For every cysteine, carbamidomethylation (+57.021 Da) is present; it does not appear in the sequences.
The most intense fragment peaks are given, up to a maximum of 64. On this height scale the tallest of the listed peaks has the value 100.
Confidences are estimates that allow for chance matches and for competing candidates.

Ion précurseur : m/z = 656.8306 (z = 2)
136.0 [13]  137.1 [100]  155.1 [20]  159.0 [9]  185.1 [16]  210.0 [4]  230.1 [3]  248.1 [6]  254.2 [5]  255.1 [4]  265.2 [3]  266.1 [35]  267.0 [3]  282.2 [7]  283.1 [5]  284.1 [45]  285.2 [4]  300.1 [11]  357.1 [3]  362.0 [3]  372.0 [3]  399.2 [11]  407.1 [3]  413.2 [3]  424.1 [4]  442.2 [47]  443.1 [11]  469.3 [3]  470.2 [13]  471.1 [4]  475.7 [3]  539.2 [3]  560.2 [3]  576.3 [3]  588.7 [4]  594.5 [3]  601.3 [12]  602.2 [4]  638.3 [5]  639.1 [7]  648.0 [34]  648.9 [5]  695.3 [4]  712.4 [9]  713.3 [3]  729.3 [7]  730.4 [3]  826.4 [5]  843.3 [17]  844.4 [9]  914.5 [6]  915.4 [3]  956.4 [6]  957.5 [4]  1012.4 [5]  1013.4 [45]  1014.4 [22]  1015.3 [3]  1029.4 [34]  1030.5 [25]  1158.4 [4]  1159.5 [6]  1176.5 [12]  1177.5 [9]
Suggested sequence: K[Label:13C(6)15N(2)]YGLNQMADEK[Label:13C(6)15N(2)] (confident)
Precursor error: +0.2 ppm
Bonds covered: 9 of 10
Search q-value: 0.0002
Source protein: Plasma membrane ATPase 1 (PMA1, P05030)
Protein positions: 99-109
Organism: Saccharomyces cerevisiae
Measured neutral mass: 1311.647 Da
Peak annotations:
mz,ion
155.1,y1
284.1,y2
399.2,y3
601.3,y5
729.3,y6
843.3,y7
956.4,y8
1013.4,y9
1176.5,y10
300.1,b2
357.1,b3
712.4,b6
914.5,b8
1029.4,b9
137.1,y1-H2O
1159.5,y10-NH3
282.2,b2-H2O
695.3,b6-NH3
1012.4,b9-NH3
442.2,a4
470.2,y4 or b4
648.0,precursor-H2O^2+
136.0,Imm-Y
602.2,y5 isotope
713.3,b6 isotope
730.4,y6 isotope
844.4,y7 isotope
915.4,b8 isotope
957.5,y8 isotope
1014.4,y9 isotope
1030.5,b9 isotope
1177.5,y10 isotope

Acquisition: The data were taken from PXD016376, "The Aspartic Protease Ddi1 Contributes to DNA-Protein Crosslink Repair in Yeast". Sample origin: Saccharomyces cerevisiae. Experimental condition: material: chromatin fraction. Protein digestion was performed with trypsin. Peptides were fragmented with HCD and the spectra were recorded on Orbitrap Fusion. MS2 resolution: low (0.5 m/z tolerance).